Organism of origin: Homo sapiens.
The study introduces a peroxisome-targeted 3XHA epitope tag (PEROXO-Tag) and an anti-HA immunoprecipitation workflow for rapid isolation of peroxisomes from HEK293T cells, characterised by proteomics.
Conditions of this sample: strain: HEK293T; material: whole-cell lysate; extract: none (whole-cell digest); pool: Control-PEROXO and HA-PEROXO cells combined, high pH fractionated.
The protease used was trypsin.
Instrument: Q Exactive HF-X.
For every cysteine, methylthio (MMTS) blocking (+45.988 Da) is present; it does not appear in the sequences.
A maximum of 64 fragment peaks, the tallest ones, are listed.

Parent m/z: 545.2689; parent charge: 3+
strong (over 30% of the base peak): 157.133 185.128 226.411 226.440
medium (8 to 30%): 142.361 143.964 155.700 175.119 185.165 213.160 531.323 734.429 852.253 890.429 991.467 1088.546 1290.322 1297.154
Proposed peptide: AIVICPTDEDLKDR
Confidence in the match: good
Elemental formula: C68H116N18O24S2
Cleavages seen: 5 of 13
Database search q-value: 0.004
Protein match: Heterogeneous nuclear ribonucleoprotein U-like protein 1 (HNRNPUL1, Q9BUJ2)
Location: 528-541
Neutral mass: 1632.785 Da
Order not shown by the fragments: A1-I2, V3-P6, D8-D10, L11-D13
Marked peaks: 175.119 [y(1)+], 531.323 [y(4)+], 890.429 [y(7)+], 991.467 [y(8)+], 185.128 [b(2)+], 157.133 [a(2)+]